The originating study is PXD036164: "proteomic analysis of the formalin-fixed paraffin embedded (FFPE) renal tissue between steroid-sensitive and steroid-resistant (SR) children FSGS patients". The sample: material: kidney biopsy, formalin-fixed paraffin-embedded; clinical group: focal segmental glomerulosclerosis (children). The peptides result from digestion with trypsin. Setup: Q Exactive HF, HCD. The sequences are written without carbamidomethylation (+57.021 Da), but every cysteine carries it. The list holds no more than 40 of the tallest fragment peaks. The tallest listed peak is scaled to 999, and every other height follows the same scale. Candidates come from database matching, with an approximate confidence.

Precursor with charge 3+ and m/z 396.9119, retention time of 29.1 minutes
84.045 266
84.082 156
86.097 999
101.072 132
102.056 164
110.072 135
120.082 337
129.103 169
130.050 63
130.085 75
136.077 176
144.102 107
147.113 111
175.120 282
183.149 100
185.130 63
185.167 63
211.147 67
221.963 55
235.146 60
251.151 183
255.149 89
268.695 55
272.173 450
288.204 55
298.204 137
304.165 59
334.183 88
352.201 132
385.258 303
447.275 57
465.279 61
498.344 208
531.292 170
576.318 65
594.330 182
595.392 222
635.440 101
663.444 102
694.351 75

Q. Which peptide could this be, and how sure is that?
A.
#1 LHTLEPLIPR, firm, 99%

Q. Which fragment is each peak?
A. imm(E-H2O) 84.045; imm(L/I) 86.097; imm(E) 102.056; imm(H) 110.072; y1 175.120; internal PL-CO 183.149; internal PL 211.147; b2 251.151; y2-NH3 255.149; y2 272.173; y5 2+ 298.204; b3-H2O 334.183; b3 352.201; y3 385.258; b4-H2O 447.275; b4 465.279; y4 498.344; b5-H2O 576.318; b5 594.330; y5 595.392

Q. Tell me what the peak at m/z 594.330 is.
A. m/z 594.330 is assigned as b5, that is, the first 5 residues (LHTLE), charge 1+.

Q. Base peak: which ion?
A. The ion imm(L/I) gives the peak at m/z 86.097; it corresponds to the immonium ion of leucine or isoleucine.

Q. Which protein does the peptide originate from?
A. Scaffold protein ILK (ILK, Q13418), residues 308 to 317.

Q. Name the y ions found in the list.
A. y1, y2, y3, y4 and y5.